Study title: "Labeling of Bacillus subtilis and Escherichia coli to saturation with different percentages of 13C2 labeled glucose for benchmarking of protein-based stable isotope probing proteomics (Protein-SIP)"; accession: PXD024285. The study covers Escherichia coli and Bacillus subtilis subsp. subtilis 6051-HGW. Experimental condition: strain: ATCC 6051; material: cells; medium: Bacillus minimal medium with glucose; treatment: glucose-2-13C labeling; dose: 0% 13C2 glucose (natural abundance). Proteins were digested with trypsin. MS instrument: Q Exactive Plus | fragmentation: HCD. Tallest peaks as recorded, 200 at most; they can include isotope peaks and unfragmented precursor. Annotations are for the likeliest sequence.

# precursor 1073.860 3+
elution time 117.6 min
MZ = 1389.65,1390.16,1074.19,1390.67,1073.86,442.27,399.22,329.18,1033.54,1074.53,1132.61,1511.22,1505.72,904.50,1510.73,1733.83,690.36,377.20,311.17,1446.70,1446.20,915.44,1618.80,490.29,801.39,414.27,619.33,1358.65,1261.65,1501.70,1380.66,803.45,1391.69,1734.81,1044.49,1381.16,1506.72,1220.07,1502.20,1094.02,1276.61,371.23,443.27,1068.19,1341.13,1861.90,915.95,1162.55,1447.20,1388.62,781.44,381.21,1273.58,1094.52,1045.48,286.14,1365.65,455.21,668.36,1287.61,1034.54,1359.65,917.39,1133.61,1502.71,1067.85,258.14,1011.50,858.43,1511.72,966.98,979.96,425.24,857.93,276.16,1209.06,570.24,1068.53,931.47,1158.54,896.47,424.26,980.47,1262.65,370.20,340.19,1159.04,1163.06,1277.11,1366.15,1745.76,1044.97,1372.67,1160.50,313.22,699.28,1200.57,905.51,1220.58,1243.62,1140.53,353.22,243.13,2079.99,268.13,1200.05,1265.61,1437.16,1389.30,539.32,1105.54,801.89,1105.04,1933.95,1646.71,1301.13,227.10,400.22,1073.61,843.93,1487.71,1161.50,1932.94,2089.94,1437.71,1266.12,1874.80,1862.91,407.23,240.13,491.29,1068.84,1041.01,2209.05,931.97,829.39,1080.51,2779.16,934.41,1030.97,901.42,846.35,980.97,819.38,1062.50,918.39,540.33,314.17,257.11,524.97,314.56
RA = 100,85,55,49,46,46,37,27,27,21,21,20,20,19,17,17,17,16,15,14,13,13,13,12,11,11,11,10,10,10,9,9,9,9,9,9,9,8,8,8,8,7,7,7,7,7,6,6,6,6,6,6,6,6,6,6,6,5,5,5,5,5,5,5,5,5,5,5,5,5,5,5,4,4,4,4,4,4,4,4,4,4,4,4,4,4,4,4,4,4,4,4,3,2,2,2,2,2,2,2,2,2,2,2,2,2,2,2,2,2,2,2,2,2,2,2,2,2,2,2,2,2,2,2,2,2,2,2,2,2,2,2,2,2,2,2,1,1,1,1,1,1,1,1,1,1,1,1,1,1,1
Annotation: 276.16 y2; 377.20 y3; 490.29 y4; 619.33 y5; 690.36 y6; 803.45 y7; 904.50 y8; 1033.54 y9; 1132.61 y10; 1261.65 y11; 1505.72 y13; 1618.80 y14; 1733.83 y15; 931.47 y16++; 1932.94 y17; 966.98 y17++; 2209.05 y19; 1105.04 y19++; 1162.55 y20++; 1220.07 y21++; 1276.61 y22++; 1341.13 y23++; 1389.65 y24++; 1446.20 y25++; 1510.73 y26++; 329.18 b3; 442.27 b4; 539.32 b5; 668.36 b6; 781.44 b7; 896.47 b8; 1011.50 b9; 1140.53 b10; 1287.61 b11; 1358.65 b12; 801.39 b14++; 857.93 b15++; 915.44 b16++; 979.96 b17++; 1044.49 b18++; 1094.02 b19++; 1158.54 b20++; 1209.06 b21++; 1265.61 b22++; 1301.13 b23++; 1365.65 b24++; 258.14 y2-H2O; 1372.67 y12-H2O; 1487.71 y13-H2O; 1380.66 y24-H2O++; 1501.70 y26-H2O++; 311.17 b3-H2O; 424.26 b4-H2O; 425.24 b4-NH3; 1200.05 b21-H2O++; 414.27 a4; 1067.85 precursor-H2O+++; 1073.86 precursor+++; 227.10 internal PE; 243.13 internal EL; 314.17 internal LAE; 340.19 internal ELP; 353.22 internal KEL-H2O; 371.23 internal KEL; 455.21 internal PELD; 570.24 internal PELDD; 699.28 internal PELDDE; 443.27 b4 13C; 491.29 y4 13C; 540.33 b5 13C; 801.89 b14++ 13C; 858.43 b15++ 13C; 905.51 y8 13C; 915.95 b16++ 13C; 931.97 y16++ 13C; 980.47 b17++ 13C; 980.97 b17++ 13C2; 1034.54 y9 13C; 1068.19 precursor-H2O+++ 13C; 1068.53 precursor-H2O+++ 13C2; 1074.19 precursor+++ 13C; 1074.53 precursor+++ 13C2; 1094.52 b19++ 13C; 1105.54 y19++ 13C; 1133.61 y10 13C; 1159.04 b20++ 13C; 1163.06 y20++ 13C; 1220.58 y21++ 13C; 1262.65 y11 13C; 1266.12 b22++ 13C; 1277.11 y22++ 13C; 1359.65 b12 13C; 1366.15 b24++ 13C; 1381.16 y24-H2O++ 13C; 1390.16 y24++ 13C; 1390.67 y24++ 13C2; 1446.70 y25++ 13C; 1447.20 y25++ 13C2; 1502.20 y26-H2O++ 13C; 1502.71 y26-H2O++ 13C2; 1506.72 y13 13C; 1511.22 y26++ 13C; 1511.72 y26++ 13C2; 1933.95 y17 13C
Rank 1: AKELPELDDEFAKDIDEEVETLAELTEK
Confidence: 99%
Close rivals: none
PTMs: none
Bonds covered: 25 of 27
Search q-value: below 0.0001
Protein: Trigger factor (tig, P80698)
Taxon: Bacillus subtilis
Residues the ladder does not order: A1-K2, E27-K28